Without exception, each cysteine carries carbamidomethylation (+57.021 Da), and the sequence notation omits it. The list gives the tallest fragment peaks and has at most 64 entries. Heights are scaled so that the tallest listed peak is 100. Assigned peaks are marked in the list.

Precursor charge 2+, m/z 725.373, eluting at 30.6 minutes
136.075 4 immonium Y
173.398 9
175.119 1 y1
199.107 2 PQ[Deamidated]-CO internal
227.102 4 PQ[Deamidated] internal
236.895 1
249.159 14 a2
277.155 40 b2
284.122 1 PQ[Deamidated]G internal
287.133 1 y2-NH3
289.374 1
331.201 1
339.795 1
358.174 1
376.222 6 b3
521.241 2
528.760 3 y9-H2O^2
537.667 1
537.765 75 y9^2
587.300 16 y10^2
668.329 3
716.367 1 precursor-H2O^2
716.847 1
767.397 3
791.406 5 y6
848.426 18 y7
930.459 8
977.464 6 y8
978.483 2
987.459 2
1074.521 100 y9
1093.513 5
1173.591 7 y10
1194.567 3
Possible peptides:
- YLVPQ[Deamidated]GPYVQER [99%]
Formula: C67H100N16O20
Calculated mass: 1448.7300 Da
Cleavages seen: 6 of 11
Protein's organism: Ferrimicrobium acidiphilum
Measured neutral mass: 1448.731 Da
Order not shown by the fragments: Y1-L2, P7-E11

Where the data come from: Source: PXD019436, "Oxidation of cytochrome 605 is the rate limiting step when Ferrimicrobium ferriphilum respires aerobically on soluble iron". Biological source: Ferrimicrobium acidiphilum DSM 19497. Conditions of this sample: run type: fraction series; strain: DSM 19497; material: cells; fraction: basic reverse phase fraction 08. Digestion enzyme: trypsin. The fragmentation method was HCD, and the measurements were made on Orbitrap Fusion.